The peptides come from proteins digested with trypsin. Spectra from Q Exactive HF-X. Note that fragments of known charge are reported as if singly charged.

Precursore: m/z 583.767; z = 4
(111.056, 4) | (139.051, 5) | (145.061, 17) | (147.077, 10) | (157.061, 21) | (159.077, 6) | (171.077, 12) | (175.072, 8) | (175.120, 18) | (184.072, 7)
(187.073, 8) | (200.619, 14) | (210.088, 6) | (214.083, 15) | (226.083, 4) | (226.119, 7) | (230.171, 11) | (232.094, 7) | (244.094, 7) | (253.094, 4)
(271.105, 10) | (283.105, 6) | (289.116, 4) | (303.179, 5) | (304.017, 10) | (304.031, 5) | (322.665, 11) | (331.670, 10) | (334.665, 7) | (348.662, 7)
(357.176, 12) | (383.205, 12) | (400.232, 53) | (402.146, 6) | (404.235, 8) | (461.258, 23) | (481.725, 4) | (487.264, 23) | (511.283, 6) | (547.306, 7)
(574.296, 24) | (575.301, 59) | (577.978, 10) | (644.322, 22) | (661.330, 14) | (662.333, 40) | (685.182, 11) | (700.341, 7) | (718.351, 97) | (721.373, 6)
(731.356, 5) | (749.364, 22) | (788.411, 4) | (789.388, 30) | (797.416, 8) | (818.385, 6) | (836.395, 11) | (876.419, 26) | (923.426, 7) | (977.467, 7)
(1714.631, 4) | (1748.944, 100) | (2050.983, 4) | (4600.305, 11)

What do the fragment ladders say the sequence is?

Neutral precursor mass: 2331.039 Da, from m/z 583.767 at charge 4+.

Start at 19.018 (water plus a proton) and follow the y series from the C-terminus:
y1 175.120: +156.102 = R
y? 303.179: +128.059 = a gap that may be Q, or A + G (this step gives no order)
y? 400.232: +97.053 = P
y? 487.264: +87.032 = S
y? 574.296: +87.032 = S
y? 661.330: +87.034 = S
y? 718.351: +57.021 = G
y? 789.388: +71.037 = A
y? 876.419: +87.031 = S
y? 977.467: +101.048 = T
Interval from the last y ion to the full peptide (MH+): 1354.58 = a gap (residues unknown)

b ions read from the N-terminal end; the starting point is a proton (1.007):
b2 404.235: +403.228 = perhaps S + S, after taking off the terminal +229.16
b3 461.258: +57.023 = G
b4 575.301: +114.043 = N
b5 662.333: +87.032 = S
b6 749.364: +87.031 = S
b7 836.395: +87.031 = S
b8 923.426: +87.031 = S

Given the precursor mass, the b ion at 923.426 and the y ion at 977.467 break bonds that are 432.16 apart: a gap (residues unknown)

Putting the steps together: [403.228]GNSSSS[432.16]TSAGSSSP[128.059]R. This is not a full sequence.

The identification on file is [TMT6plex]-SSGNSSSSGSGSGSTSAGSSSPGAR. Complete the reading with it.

The gap of 403.228 is [TMT6plex]-SS, calculated 403.227.
The gap of 432.16 is GSGSGS, calculated 432.160.
The gap of 128.059 is GA, calculated 128.059.
Calculated mass 2331.037 Da; observed 2331.039 Da.

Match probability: 99%
Marked peaks: y(1) (175.120) | y(3) (303.179) | y(4) (400.232) | y(4) 2+ (200.619) | y(5) (487.264) | y(6) (574.296) | y(7) (661.330) | y(8) (718.351) | y(9) (789.388) | y(10) (876.419) | y(11) (977.467) | b(2) (404.235) | b(3) (461.258) | b(4) (575.301) | b(5) (662.333) | b(6) (749.364) | b(7) (836.395) | b(8) (923.426) | y(4)-NH3 (383.205) | y(8)-H2O (700.341) | b(5)-H2O (644.322) | b(6)-H2O (731.356) | b(7)-H2O (818.385) | a(4) (547.306) | a(6) (721.373) | int SG (145.061) | int SS-CO (147.077) | int SS-H2O (157.061) | int SA (159.077) | int SS (175.072) | int SSG-H2O (214.083) | int PGA (226.119) | int SSG (232.094) | int NSS-H2O (271.105) | int NSS (289.116) | intact tag (230.171)